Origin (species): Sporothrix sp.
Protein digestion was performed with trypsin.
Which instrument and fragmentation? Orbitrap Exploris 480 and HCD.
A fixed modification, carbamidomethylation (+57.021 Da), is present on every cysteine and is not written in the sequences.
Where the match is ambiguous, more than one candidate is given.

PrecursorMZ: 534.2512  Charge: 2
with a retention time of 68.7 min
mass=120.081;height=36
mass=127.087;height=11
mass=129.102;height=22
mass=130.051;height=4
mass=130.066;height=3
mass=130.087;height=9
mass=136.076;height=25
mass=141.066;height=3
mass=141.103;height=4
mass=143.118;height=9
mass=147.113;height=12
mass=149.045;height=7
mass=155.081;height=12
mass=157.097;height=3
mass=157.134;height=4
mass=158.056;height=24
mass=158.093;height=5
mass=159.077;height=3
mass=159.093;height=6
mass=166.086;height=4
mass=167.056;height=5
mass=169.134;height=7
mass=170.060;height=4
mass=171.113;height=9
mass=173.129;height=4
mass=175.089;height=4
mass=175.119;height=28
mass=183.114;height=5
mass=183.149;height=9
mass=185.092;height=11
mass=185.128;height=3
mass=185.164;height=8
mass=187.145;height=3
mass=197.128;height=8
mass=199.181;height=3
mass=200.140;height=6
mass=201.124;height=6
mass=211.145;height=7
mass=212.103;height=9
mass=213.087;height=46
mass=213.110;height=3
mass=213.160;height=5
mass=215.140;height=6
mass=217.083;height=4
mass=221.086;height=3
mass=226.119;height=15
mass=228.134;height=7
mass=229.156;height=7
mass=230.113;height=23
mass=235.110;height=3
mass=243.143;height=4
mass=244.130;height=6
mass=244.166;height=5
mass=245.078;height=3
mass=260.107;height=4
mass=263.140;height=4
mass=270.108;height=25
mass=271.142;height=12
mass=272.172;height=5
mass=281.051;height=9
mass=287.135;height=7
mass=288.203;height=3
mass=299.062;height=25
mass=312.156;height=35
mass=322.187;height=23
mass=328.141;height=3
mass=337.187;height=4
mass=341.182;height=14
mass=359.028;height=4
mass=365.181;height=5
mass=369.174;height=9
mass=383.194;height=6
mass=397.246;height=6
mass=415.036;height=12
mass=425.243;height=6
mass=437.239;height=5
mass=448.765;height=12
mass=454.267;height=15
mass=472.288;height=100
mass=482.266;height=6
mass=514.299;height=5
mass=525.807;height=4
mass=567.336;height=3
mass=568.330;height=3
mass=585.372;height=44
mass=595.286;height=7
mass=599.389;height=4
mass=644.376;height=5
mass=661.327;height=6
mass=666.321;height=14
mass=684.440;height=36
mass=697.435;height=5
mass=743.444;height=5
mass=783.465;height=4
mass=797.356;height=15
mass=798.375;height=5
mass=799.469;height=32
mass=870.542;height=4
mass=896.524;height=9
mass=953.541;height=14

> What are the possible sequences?
[+43.0058]-NIMAASDFR, 85%

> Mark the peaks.
175.119 y1
322.187 y2
595.286 y5
666.321 y6
797.356 y7
158.056 b1
271.142 b2
158.093 y1-NH3
243.143 a2
120.081 imm F

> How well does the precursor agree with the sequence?
The theoretical m/z is 534.2506, which gives an error of +1.2 ppm.

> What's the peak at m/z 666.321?
Peak at m/z 666.321, assigned y6: the last 6 residues (AASDFR), charge 1+.